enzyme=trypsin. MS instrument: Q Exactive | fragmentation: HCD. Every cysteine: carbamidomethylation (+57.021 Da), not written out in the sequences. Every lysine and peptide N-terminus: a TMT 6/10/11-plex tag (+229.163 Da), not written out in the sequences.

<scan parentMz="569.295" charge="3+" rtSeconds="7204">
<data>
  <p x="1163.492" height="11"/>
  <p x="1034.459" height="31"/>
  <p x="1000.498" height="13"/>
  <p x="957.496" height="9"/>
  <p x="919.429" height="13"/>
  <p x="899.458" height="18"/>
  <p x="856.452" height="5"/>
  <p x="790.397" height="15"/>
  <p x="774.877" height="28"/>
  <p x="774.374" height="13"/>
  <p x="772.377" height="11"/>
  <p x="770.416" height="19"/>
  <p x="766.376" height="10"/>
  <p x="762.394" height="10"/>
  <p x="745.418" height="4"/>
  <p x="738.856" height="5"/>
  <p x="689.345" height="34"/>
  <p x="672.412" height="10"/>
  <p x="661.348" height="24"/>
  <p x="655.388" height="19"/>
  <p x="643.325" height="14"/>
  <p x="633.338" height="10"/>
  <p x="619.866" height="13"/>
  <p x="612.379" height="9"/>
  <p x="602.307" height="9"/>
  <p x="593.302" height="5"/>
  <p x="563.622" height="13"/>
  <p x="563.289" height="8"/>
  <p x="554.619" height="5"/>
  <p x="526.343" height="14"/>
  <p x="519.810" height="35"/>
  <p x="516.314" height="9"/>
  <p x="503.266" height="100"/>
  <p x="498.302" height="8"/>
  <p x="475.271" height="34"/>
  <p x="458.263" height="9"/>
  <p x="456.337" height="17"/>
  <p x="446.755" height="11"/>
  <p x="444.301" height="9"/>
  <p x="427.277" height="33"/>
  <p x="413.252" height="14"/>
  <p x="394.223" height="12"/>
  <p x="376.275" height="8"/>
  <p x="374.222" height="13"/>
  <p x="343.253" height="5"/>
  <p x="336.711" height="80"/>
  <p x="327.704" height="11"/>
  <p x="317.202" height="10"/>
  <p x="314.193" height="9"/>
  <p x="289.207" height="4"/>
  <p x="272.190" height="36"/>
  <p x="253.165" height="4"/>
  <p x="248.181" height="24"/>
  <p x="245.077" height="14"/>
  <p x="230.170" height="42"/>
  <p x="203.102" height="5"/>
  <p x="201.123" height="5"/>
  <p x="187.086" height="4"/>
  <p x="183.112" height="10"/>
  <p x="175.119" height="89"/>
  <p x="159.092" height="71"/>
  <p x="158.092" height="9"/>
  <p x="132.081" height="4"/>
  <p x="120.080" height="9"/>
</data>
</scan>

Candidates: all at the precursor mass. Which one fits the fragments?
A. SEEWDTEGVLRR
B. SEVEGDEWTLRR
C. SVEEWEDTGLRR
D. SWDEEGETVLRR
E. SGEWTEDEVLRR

(E)
b and y ions matched: 6 for A, 4 for B, 4 for C, 7 for D and 16 for E.

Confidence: 99%
Identified fragments: [(158.092, "y1-NH3"), (159.092, "imm(W)"), (175.119, "y1"), (230.170, "whole tag"), (245.077, "internal-ED"), (272.190, "y4^2"), (289.207, "a1"), (314.193, "y2-NH3"), (317.202, "b1"), (327.704, "y5-H2O^2"), (336.711, "y5^2"), (374.222, "b2"), (394.223, "y6^2"), (427.277, "y3-NH3"), (444.301, "y3"), (475.271, "a3"), (498.302, "internal-EVLR"), (503.266, "b3"), (526.343, "y4-NH3"), (563.289, "precursor-H2O^3"), (563.622, "precursor-NH3^3"), (593.302, "y9-H2O^2"), (602.307, "y9^2"), (655.388, "y5-NH3"), (661.348, "a4"), (672.412, "y5"), (689.345, "b4"), (762.394, "a5"), (766.376, "b11^2"), (770.416, "y6-NH3"), (772.377, "b5-H2O"), (790.397, "b5"), (899.458, "y7-NH3"), (919.429, "b6"), (1000.498, "y8-NH3"), (1034.459, "b7"), (1163.492, "b8")]